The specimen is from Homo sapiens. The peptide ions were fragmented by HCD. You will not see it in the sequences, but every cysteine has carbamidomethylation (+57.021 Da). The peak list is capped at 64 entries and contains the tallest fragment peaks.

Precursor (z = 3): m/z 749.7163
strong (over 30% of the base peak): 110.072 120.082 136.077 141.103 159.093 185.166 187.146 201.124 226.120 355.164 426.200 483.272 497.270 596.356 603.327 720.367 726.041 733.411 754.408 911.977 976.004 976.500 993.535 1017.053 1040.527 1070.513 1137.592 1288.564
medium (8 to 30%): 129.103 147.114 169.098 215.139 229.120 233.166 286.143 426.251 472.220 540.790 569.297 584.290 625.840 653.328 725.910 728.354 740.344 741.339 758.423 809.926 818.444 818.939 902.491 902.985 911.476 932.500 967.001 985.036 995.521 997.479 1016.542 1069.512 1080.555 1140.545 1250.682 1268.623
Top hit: APQEWQGSLLGSPYHLGPGPR (prob. 0.99)
Modifications: none | Chemical formula: C102H151N29O29 | Calculated monoisotopic mass: 2246.1232 Da | Error: +1.7 ppm | Share of listed intensity explained: 65% | Bonds covered: 15 of 20 | Source protein: Transferrin receptor protein 2 (TFR2, Q9UP52) | Organism: Homo sapiens | Precursor neutral mass: 2246.127 Da | Residues whose order the peaks leave open: S8-L9, P13-Y14, P18-R21
What each peak is: 110.072 = Imm-H, 136.077 = Imm-Y, 141.103 = a2, 159.093 = Imm-W, 169.098 = b2, 201.124 = internal SL, 226.120 = internal PQ, 355.164 = internal PQE, 426.200 = b4, 426.251 = y4, 483.272 = y5, 497.270 = y9 2+, 540.790 = y10 2+, 569.297 = y11 2+, 596.356 = y6, 625.840 = y12 2+, 725.910 = y14 2+, 726.041 = y20 3+, 733.411 = y7, 740.344 = b6, 754.408 = y15 2+, 809.926 = y16-NH3 2+, 818.444 = y16 2+, 818.939 = y16 2+ iso1, 911.476 = y17 2+, 911.977 = y17 2+ iso1, 967.001 = y18-H2O 2+, 976.004 = y18 2+, 976.500 = y9-NH3, 993.535 = y9, 997.479 = b9, 1080.555 = y10, 1137.592 = y11, 1250.682 = y12